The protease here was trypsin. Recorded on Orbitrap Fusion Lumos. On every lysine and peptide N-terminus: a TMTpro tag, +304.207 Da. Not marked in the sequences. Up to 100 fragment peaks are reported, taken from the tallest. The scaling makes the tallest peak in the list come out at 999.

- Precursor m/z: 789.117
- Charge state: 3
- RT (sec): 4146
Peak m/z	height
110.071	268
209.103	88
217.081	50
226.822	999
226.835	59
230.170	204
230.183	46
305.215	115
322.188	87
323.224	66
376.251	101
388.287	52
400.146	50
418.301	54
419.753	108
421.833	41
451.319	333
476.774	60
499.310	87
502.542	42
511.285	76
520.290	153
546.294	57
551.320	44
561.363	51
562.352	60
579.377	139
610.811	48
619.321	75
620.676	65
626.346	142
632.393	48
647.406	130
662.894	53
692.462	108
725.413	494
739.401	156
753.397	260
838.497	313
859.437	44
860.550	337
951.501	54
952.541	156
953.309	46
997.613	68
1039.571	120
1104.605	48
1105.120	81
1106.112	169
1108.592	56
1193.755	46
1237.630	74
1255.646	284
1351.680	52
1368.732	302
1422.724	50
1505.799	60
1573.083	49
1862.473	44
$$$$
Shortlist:
1) ASYVLNSSELHAPLQK 99%
Chemical formula: C94[13C]14H175N23[15N]4O31 | Intensity explained: 55% | Cleavages seen: 12 of 15 | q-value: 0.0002 | Measured neutral mass: 2364.329 Da | Residues the ladder does not order: S2-Y3, S8-E9, A12-P13
Fragment ions:
110.071  imm H
209.103  internal HA
217.081  internal SE
305.215  cleaved tag
322.188  internal LHA
376.251  b1
451.319  y1
499.310  y6++
561.363  y2-H2O
562.352  y2-NH3
579.377  y2
626.346  b3
692.462  y3
725.413  b4
753.397  b11++
838.497  b5
860.550  y5
952.541  b6
997.613  y6
1039.571  b7
1108.592  b8-H2O
1237.630  b9-H2O
1255.646  b9
1368.732  b10
1505.799  b11